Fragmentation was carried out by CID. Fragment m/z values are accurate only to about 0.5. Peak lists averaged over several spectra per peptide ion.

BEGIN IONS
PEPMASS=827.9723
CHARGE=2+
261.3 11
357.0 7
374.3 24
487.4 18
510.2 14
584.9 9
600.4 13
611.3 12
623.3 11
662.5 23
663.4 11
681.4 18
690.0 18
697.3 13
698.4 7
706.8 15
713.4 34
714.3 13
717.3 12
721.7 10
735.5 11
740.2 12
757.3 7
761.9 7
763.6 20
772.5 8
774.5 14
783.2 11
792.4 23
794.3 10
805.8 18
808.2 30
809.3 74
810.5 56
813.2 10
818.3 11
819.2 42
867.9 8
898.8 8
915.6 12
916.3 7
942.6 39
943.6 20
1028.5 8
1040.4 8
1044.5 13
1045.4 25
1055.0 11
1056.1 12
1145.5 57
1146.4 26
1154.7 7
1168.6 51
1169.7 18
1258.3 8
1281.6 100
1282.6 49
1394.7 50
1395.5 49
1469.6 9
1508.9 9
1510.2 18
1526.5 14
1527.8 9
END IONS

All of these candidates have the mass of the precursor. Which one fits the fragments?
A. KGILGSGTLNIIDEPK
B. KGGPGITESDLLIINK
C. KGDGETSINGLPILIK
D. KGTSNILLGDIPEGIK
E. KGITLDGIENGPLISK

It is B, KGGPGITESDLLIINK.

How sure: 99%
Fragment annotation:
ion	m/z
y2	261.3
y3	374.3
y4	487.4
y5	600.4
y6	713.4
y8	915.6
y9	1044.5
y10	1145.5
y13^2	706.8
y14	1469.6
y14^2	735.5
b6	510.2
b7	611.3
b8	740.2
b10	942.6
b12	1168.6
b12^2	584.9
b13	1281.6
b14	1394.7
b15	1508.9
y3-17	357.0
b9-18	809.3
prec-18^2	819.2
y6 isotope	714.3
b10 isotope	943.6
y10 isotope	1146.4
b12 isotope	1169.7
b13 isotope	1282.6
b14 isotope	1395.5